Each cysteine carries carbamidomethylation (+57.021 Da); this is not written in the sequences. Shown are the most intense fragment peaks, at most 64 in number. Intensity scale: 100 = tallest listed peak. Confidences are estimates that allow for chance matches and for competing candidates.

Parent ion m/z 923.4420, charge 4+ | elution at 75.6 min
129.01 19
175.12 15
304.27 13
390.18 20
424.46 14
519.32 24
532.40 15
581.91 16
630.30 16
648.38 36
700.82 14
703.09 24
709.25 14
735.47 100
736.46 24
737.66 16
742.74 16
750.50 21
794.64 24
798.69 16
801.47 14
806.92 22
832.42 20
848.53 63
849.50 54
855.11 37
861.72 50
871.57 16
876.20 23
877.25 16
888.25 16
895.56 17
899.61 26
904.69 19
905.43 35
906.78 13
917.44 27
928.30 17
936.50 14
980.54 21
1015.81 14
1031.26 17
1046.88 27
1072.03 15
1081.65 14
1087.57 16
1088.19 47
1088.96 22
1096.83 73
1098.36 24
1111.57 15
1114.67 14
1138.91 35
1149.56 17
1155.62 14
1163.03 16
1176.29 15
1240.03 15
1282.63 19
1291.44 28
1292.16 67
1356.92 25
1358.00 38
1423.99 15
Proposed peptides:
#1 GDLGVELHLEKVPTREEGMTPYEMMLSESQER [90%]
Mods: none; Share of listed intensity explained: 30%; Backbone bonds with an ion: 10 of 31
Peaks accounted for:
  175.12 y1
  304.27 y2
  519.32 y4
  532.40 b10++
  630.30 y5-H2O
  648.38 y5
  735.47 y6
  736.46 y6 isotope
  750.50 y12++
  848.53 y7
  1087.57 b29+++ or b20-H2O++
  1096.83 b20++
  1291.44 b23++
  1356.92 b24++

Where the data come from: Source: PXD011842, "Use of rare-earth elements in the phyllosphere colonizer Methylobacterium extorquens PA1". The sample was taken from Methylorubrum extorquens PA1. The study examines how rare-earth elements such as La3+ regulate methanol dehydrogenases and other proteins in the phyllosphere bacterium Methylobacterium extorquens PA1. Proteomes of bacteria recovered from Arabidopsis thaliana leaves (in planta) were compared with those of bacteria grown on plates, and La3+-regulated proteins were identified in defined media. The sample: strain: PA1; material: bacterial cells. Digested with trypsin. MS/MS on Orbitrap Fusion, fragmentation by HCD. Low-resolution MS/MS; allow 0.5 m/z on fragment masses.